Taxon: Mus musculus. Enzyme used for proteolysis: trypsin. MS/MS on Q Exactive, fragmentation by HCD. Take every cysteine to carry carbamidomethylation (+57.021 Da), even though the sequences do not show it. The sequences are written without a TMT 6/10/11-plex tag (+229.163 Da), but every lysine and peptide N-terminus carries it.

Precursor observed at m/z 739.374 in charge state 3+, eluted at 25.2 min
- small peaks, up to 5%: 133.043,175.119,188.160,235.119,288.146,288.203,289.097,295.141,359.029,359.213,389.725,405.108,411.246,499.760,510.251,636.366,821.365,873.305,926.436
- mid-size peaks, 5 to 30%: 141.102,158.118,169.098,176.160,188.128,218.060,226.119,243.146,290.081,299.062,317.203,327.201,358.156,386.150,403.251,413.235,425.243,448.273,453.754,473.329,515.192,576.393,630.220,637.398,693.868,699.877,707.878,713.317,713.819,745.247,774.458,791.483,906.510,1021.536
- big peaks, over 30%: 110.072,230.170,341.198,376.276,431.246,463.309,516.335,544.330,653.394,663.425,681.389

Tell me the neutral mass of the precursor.
A neutral mass of 2215.100 Da follows from (m/z − 1.00728) × 3.

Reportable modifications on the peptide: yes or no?
No reportable modification.

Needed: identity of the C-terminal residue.
Residue: lysine (K).

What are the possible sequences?
SNLHPAGCEDDQSLSK
P(correct): 99%
Could also be: -

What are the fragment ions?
{"376.276": "y1", "463.309": "y2", "576.393": "y3", "663.425": "y4", "791.483": "y5", "1021.536": "y7", "317.203": "b1", "431.246": "b2", "544.330": "b3", "681.389": "b4", "341.198": "b4^2", "389.725": "b5^2", "425.243": "b6^2", "453.754": "b7^2", "713.317": "b11^2", "774.458": "y5-17", "413.235": "b2-18", "403.251": "a2", "516.335": "a3", "653.394": "a4", "141.102": "internal-PA-28", "169.098": "internal-PA", "218.060": "internal-GC", "226.119": "internal-PAG", "235.119": "internal-HP", "289.097": "internal-AGC", "290.081": "internal-CE", "386.150": "internal-PAGC", "405.108": "internal-CED", "515.192": "internal-PAGCE", "630.220": "internal-PAGCED", "110.072": "imm(H)", "133.043": "imm(C(cam))", "230.170": "intact tag", "713.819": "b11^2 M+1"}

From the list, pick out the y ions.
y1, y2, y3, y4, y5 and y7.